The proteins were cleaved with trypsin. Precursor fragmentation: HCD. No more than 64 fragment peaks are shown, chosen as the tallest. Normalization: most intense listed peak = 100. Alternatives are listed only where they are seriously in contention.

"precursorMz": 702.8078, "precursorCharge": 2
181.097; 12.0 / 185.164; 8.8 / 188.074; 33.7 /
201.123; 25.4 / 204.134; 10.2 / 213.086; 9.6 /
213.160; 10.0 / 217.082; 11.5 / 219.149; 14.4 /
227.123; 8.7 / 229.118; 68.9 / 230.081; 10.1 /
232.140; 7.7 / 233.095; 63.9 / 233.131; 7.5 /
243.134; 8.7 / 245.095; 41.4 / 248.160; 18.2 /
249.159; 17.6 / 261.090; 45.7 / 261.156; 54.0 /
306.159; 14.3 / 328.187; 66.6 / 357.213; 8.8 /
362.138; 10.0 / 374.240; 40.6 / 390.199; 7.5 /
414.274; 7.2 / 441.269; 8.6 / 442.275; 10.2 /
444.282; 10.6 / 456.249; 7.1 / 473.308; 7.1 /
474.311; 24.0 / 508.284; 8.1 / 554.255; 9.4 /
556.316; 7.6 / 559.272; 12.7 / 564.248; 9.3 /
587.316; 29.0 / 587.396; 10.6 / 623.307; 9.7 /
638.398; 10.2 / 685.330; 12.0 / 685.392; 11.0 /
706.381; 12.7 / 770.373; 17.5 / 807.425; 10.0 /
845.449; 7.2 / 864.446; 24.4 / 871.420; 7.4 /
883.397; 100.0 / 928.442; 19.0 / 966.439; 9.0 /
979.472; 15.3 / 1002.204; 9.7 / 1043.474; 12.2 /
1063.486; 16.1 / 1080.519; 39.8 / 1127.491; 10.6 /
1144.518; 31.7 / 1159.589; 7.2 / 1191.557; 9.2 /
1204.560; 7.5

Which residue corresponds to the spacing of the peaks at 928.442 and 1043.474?
The residue matching the gap of 115.032 is aspartate (D), residue mass 115.027.

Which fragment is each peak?
233.10 [a(2)], 248.16 [y(2)], 261.09 [b(2)], 362.14 [b(3)], 444.28 [y(4)-CH4SO], 508.28 [y(4)], 564.25 [y(10)-NH3(2+)], 623.31 [y(5)], 706.38 [y(6)-CH4SO], 770.37 [y(6)], 807.43 [y(7)-CH4SO], 864.45 [y(8)-CH4SO], 871.42 [y(7)], 928.44 [y(8)], 979.47 [y(9)-CH4SO], 1043.47 [y(9)], 1080.52 [y(10)-CH4SO], 1127.49 [y(10)-NH3], 1144.52 [y(10)]

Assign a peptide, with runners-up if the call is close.
METDGTFDM[+15.9949]ITK
Conf.: secure, 99%

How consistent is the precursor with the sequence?
With a calculated m/z of 702.8047, the error comes to +4.4 ppm.

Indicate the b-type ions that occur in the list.
b2 and b3.

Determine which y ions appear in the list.
y2, y4, y5, y6, y7, y8, y9 and y10.

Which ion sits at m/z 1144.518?
m/z 1144.518 is y(10): the last 10 residues (TDGTFDMITK), charge 1+.